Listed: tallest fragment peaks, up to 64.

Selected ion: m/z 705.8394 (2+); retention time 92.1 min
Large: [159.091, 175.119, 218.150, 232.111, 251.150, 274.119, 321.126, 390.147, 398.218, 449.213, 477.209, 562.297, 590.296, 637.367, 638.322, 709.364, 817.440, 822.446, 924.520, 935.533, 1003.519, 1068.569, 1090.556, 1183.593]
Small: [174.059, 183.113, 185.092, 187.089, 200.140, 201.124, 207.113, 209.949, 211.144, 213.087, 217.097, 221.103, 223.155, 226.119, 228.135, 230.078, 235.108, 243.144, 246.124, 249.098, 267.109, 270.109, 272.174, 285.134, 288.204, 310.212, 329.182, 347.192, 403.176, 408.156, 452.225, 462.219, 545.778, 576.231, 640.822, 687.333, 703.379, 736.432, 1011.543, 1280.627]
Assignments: 218.150 -> y2 | 347.192 -> y3 | 462.219 -> y4 | 817.440 -> y7 | 1003.519 -> y8 | 1090.556 -> y9 | 545.778 -> y9(2+) | 174.059 -> b1 | 321.126 -> b2 | 408.156 -> b3 | 200.140 -> y2-H2O | 201.124 -> y2-NH3 | 329.182 -> y3-H2O | 687.333 -> y6-NH3 | 390.147 -> b3-H2O | 576.231 -> b4-H2O | 159.091 -> Imm-W
Peptide: (ac)-MFSWINKDEAK
Probability: 0.99
Could also be: none found
Formula: C64H95N15O19S
Calculated mass: 1409.6649 Da
Backbone bonds with an ion: 7 of 10
Order taken from the database: I5-K7, A10-K11

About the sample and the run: Sample details: organism: Eulimnogammarus verrucosus; material: hemocytes. Peptides were produced with trypsin as the protease. For these measurements the instrument was Q Exactive.